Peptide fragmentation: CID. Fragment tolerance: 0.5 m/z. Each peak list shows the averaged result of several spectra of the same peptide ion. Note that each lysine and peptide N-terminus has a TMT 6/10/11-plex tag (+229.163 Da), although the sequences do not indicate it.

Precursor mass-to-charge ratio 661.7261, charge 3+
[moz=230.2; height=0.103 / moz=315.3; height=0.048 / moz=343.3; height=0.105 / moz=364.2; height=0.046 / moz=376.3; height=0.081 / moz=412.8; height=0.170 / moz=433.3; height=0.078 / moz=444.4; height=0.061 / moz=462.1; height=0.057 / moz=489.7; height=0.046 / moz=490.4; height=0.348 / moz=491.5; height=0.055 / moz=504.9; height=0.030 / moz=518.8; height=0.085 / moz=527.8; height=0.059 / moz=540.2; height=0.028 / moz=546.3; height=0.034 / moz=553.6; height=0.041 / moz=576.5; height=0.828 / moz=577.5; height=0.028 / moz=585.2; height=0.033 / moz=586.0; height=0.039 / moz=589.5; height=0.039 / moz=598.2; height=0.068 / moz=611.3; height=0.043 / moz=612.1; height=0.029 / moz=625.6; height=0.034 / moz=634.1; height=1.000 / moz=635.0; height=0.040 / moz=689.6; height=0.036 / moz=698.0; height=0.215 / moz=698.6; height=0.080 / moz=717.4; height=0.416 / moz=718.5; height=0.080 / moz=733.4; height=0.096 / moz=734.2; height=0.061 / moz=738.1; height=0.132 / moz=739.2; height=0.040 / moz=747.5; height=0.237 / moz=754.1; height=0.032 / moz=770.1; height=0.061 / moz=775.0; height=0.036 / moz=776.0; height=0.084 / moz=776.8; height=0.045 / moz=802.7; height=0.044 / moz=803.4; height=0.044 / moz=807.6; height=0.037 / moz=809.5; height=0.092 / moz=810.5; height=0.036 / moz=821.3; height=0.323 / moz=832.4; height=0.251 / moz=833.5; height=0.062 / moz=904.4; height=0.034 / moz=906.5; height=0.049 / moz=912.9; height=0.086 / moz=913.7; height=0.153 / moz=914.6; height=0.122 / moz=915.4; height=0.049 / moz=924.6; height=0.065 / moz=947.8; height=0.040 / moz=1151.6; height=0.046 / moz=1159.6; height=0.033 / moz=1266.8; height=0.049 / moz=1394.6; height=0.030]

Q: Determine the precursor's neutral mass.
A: It comes to 1982.156 Da, via (m/z − 1.00728) × 3.

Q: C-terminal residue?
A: K = lysine.

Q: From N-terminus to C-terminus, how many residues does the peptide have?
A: Number of residues: 15.

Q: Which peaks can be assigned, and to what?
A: {"315.3": "a1", "343.3": "b1", "376.3": "y1", "412.8": "b5++", "433.3": "y2", "490.4": "y3", "491.5": "y3 isotope", "518.8": "b7++", "576.5": "b8++", "589.5": "y4", "634.1": "b9++", "698.0": "b11++", "717.4": "y6", "718.5": "y6 isotope", "747.5": "b12++", "776.0": "b13++", "807.6": "b5-NH3", "821.3": "y14++", "832.4": "y7", "833.5": "y7 isotope", "906.5": "b6-NH3", "1151.6": "b8", "1159.6": "y10", "1266.8": "b9"}

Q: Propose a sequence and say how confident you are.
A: LPLRDVLDDAGVGGK
Probability correct: 0.99

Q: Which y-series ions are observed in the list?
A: y1, y2, y3, y4, y6, y7, y10 and y14.

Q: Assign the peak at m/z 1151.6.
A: The peak at m/z 1151.6 is the ion b8, which here means the first 8 residues (LPLRDVLD), charge 1+.

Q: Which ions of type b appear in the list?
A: b1, b5, b7, b8, b9, b11, b12 and b13.